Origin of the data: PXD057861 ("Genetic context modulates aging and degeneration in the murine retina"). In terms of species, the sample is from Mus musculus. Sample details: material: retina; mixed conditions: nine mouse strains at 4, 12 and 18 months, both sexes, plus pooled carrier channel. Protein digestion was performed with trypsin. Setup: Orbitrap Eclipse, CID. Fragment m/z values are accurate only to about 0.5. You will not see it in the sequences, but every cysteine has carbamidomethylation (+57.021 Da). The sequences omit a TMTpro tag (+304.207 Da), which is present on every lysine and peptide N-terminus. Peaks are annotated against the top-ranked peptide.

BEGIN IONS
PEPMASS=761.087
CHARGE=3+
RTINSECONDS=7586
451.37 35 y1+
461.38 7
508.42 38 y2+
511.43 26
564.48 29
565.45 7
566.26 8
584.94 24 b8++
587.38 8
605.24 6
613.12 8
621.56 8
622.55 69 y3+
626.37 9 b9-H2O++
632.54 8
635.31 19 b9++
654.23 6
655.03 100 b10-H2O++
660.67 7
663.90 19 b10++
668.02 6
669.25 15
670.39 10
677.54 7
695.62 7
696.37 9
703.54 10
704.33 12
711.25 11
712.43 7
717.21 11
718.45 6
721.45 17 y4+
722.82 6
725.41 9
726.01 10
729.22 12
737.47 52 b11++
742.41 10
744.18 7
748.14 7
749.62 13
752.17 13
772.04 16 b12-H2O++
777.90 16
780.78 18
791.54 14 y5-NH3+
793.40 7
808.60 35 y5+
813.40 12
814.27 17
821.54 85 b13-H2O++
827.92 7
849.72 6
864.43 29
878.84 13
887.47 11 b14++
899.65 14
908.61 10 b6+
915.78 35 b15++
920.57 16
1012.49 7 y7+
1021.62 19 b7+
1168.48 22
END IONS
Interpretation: GGDINFLFTGFSVNGK (firm, 99%)
Modified residues: only the fixed ones
Monoisotopic mass: 2280.2400 Da
Intensity explained: 55%
Cleavages seen: 10 of 15
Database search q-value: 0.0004
Protein match: BOS complex subunit NOMO1 (Nomo1, Q6GQT9)
Observed mass: 2280.239 Da